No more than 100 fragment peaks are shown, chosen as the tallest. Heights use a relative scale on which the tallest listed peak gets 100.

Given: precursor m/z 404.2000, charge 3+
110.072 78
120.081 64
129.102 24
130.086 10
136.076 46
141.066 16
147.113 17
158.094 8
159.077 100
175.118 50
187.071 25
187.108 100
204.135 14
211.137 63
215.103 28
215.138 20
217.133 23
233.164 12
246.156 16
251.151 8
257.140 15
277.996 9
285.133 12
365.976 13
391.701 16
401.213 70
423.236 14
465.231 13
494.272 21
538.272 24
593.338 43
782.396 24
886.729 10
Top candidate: DALEPFHPER (prob. 99%)
Precursor mass error: +0.3 ppm | Termini: one end was not made by the enzyme | Order not fixed by the main ion series: D1-A2, L3-E4, P5-F6, P8-E9
Marked peaks:
110.072 immonium H
120.081 immonium F
158.094 y1-17
159.077 a2
175.118 y1
187.071 b2
257.140 internal-FH-28
285.133 internal-FH
391.701 y6^2
401.213 y3
538.272 y4
782.396 y6

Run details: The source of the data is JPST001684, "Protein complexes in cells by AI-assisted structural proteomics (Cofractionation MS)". This one is from Bacillus subtilis subsp. subtilis str. 168. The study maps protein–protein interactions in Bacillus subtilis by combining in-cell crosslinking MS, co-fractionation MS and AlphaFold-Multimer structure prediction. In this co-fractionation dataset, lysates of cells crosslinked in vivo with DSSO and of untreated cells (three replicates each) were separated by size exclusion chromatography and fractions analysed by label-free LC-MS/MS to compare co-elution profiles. Recorded for this sample: strain: 168. The proteins were cleaved with trypsin. Instrument of acquisition: Q Exactive.